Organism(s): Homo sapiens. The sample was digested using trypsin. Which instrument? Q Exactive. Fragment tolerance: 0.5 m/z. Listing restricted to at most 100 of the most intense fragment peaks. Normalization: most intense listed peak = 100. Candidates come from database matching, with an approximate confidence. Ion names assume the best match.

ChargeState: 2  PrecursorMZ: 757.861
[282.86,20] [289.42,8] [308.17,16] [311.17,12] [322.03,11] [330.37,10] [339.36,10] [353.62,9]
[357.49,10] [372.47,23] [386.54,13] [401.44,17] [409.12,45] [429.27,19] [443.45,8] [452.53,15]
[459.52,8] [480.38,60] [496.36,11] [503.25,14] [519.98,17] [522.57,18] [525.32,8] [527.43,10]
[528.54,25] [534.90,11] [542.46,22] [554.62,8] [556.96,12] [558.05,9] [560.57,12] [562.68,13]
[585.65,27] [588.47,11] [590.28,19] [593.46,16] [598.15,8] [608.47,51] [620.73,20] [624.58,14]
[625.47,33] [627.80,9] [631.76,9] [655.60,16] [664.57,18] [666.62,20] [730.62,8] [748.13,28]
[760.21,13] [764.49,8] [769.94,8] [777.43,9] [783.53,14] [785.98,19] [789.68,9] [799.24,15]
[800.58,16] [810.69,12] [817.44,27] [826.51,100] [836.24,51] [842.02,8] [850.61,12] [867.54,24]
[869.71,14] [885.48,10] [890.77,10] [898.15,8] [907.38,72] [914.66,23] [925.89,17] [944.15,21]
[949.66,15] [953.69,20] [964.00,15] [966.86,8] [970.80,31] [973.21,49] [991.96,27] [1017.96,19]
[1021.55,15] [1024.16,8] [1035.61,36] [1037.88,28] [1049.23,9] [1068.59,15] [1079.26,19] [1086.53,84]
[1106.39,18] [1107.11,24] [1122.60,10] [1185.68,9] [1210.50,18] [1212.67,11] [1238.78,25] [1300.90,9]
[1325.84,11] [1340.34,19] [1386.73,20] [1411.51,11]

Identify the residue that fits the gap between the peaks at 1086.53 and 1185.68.
That is a gap of 99.15, so it matches valine (V) (residue mass 99.07).

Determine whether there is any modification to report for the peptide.
Yes. Reportable: oxidation on M6.

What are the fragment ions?
b3 = 330.37; y3 = 409.12; b4 = 429.27; y4 = 480.38; b5 = 542.46; y5-H2O = 590.28; y10++ = 593.46; y5 = 608.47; y7 = 826.51; b8 = 907.38; y8 = 973.21; b9 = 1035.61; y9 = 1086.53; y10 = 1185.68

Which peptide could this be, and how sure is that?
ITDVIM[Oxidation]AFQAMCR - almost certain

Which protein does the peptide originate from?
Myosin-11 (MYH11, P35749), residues 786 to 798.

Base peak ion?
Ion y7 is the peak at m/z 826.51: the last 7 residues (AFQAMCR), charge 1+.

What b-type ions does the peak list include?
b3, b4, b5, b8 and b9.